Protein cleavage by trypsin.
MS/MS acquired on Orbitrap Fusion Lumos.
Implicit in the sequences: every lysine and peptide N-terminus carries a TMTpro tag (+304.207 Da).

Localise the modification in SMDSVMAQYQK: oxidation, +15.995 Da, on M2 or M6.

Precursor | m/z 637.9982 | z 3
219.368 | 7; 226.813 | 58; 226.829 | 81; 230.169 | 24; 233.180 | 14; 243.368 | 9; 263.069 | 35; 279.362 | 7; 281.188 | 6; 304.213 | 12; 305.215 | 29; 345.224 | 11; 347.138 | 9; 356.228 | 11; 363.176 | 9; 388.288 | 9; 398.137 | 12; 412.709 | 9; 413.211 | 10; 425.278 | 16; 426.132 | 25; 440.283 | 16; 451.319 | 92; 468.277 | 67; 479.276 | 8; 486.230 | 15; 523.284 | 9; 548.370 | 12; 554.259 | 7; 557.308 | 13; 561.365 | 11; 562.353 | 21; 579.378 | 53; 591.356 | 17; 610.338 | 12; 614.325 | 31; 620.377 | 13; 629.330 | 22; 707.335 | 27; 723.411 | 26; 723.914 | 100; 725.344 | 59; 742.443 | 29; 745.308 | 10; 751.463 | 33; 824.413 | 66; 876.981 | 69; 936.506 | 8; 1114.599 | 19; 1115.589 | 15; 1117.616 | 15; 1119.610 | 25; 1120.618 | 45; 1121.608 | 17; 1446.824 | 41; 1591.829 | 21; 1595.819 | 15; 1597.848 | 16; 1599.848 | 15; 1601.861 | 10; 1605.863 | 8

b2 at 523.284, b4 at 725.344 and b5 at 824.413 can be matched with the modification on M6, but not with it on M2. Site: M6. Peptide: SMDSVM[Oxidation]AQYQK.

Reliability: 99%
Peak assignments: tag ion at 305.215, internal M[Oxidation]AQ at 347.138, y1 at 451.319, b2 at 523.284, y2-18 at 561.365, y2-17 at 562.353, y2 at 579.378, y8-17(2+) at 629.330, b4-18 at 707.335, b4 at 725.344, y3 at 742.443, b5 at 824.413